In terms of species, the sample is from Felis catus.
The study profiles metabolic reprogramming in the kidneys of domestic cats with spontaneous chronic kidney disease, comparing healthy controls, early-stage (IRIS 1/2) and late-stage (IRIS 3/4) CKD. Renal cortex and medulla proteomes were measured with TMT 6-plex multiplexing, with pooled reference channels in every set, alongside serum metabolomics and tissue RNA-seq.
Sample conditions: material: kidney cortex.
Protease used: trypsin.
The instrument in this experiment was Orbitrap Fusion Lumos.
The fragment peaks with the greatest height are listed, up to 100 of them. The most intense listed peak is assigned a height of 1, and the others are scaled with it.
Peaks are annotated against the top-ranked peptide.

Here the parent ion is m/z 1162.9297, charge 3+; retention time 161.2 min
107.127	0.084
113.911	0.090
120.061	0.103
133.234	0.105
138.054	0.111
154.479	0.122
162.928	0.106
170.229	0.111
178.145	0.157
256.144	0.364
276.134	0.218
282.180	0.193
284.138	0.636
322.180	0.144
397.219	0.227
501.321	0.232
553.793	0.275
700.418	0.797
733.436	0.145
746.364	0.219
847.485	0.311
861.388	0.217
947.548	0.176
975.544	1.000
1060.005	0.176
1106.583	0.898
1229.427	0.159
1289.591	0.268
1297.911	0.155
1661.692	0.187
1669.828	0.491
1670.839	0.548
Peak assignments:
b7	975.544
b8	1106.583
b5	700.418
PW internal	284.138
y15+i	1670.839
y15	1669.828
PW-CO internal	256.144
b6	847.485
y11	1289.591
b3	501.321
PWL internal	397.219
y6	746.364
QF internal	276.134
y7	861.388
PIA internal	282.180
a7	947.548
Call: (tmt)-TVAAQFQMPWLESVPIAVSNNIDEEELAR
Match confidence: very likely
Modifications: a TMT 6/10/11-plex tag on the N-terminus
Theoretical neutral mass: 3485.7704 Da
Bond coverage: 9 of 28
Taxon: Felis catus
Precursor neutral mass: 3485.767 Da
Order taken from the database: T1-A3, A4-Q5, P9-V14, P15-V18, S19-I22, E24-R29